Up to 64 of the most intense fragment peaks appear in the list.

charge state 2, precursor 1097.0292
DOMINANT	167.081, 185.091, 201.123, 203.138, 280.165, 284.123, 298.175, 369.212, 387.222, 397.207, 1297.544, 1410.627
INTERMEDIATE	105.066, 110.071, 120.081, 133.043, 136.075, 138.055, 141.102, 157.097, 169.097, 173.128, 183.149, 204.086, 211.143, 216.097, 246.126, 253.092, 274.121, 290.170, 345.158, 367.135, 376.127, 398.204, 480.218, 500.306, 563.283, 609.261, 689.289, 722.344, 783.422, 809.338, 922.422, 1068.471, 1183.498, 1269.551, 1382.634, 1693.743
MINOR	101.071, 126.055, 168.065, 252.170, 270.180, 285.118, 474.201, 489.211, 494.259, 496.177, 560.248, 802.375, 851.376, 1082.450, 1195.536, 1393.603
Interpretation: SQC(cam)LAEIEHDNIPADLPSIA
Estimated probability: 0.99
Alternatives: -
Modified residues: carbamidomethylation on C3 | Elemental formula: C93H149N25O34S | Calculated monoisotopic mass: 2192.0419 Da | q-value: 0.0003 | From protein: Albumin (Alb, P02770) | Protein positions: 311-330 | Precursor neutral mass: 2192.044 Da | Specificity: one end was not made by the enzyme | Order taken from the database: S1-Q2, E8-H9, P13-D15, I19-A20
Fragment ions: {"internal-PAD": 284.123, "y4": 387.222, "internal-LPS-H2O": 280.165, "b12": 1410.627, "b11": 1297.544, "internal-IPAD": 397.207, "y4-H2O": 369.212, "internal-LPS": 298.175, "y2": 203.138, "b2": 216.097, "b3": 376.127, "imm(H)": 110.071, "a12": 1382.634, "imm(C(cam))": 133.043, "b10": 1183.498, "internal-HDNI": 480.218, "internal-HDN": 367.135, "y8": 783.422, "y3": 290.170, "b15": 1693.743, "internal-C(cam)LA": 345.158, "b6": 689.289, "a11": 1269.551, "y5": 500.306, "b9": 1068.471, "internal-EHDN": 496.177, "b4": 489.211, "b5": 560.248, "internal-C(cam)LAE": 474.201, "b12-NH3": 1393.603, "imm(Q)": 101.071, "b7": 802.375, "internal-PADLP": 494.259}

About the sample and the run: Sample from Rattus norvegicus. The sample: method: nanoLC-MS/MS, data-dependent acquisition, label-free. Enzymatic digestion was performed using trypsin.